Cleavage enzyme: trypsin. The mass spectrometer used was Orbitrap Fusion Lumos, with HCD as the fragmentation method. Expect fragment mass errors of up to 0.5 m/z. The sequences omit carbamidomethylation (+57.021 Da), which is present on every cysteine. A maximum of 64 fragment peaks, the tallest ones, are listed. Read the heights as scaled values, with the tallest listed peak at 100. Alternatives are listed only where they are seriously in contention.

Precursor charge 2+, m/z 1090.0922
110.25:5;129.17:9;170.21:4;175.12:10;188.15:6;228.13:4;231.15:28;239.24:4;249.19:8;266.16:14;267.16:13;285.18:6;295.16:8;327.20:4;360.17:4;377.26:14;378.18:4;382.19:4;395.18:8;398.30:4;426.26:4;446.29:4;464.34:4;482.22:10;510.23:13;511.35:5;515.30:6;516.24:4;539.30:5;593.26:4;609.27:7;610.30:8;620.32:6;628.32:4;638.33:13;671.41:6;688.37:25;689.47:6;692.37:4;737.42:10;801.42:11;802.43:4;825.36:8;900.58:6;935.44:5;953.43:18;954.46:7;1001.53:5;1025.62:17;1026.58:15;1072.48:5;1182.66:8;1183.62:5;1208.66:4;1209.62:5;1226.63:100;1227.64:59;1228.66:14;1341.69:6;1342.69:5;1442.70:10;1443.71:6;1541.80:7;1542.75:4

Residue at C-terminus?
R, that is, arginine.

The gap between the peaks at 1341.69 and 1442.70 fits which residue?
Delta = 101.01; match: threonine (T) (residue mass 101.05).

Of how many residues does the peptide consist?
It has 20 residues.

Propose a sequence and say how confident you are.
KHESGVVTDPQTVLPTTTLR, probability 99%

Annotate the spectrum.
y(1) 175.12, b(2)-17 249.19, b(2) 266.16, b(3)-18 377.26, b(3) 395.18, b(4)-18 464.34, b(4) 482.22, b(5) 539.30, a(6) 610.30, b(6)-18 620.32, b(6) 638.33, y(6) 688.37, y(6) iso1 689.47, b(7) 737.42, y(7) 801.42, y(7) iso1 802.43, y(8) 900.58, b(9)-18 935.44, b(9) 953.43, b(9) iso1 954.46, y(9) 1001.53, y(11)-18 1208.66, y(11)-17 1209.62, y(11) 1226.63, y(11) iso1 1227.64, y(12) 1341.69, y(12) iso1 1342.69, y(13) 1442.70, y(13) iso1 1443.71, y(14) 1541.80, y(14) iso1 1542.75

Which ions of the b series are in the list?
b2, b3, b4, b5, b6, b7 and b9.

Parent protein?
Inosine-5'-monophosphate dehydrogenase (guaB, P0ADG8), residues 88 to 107.